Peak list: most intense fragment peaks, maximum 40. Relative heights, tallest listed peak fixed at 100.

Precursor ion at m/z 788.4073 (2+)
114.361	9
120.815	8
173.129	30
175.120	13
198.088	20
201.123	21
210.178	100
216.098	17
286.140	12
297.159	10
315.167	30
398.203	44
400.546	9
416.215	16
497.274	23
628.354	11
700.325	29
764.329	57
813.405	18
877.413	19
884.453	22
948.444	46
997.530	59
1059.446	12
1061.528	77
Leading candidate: SLNTVLALPM(ox)SEER, near certain, 99%
Mods: oxidation on M10; Molecular formula: C66H114N18O24S; Cleavages seen: 8 of 13; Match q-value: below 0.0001; Residues whose order the peaks leave open: S1-L2, P9-E13
Interpreted peaks:
y9+	1061.528
y9-CH4SO+	997.530
y6+	764.329
y8+	948.444
b4-H2O+	398.203
a2+	173.129
b3+	315.167
y6-CH4SO+	700.325
b5-H2O+	497.274
y8-CH4SO+	884.453
b2+	201.123
NT-H2O internal	198.088
y7+	877.413
NT internal	216.098
b4+	416.215
y1+	175.120
b3-H2O+	297.159

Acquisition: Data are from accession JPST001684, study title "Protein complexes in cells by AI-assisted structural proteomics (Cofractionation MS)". Derived from Bacillus subtilis subsp. subtilis str. 168. Recorded for this sample: strain: 168. For digestion, trypsin was used. Mass spectrometer used: Q Exactive.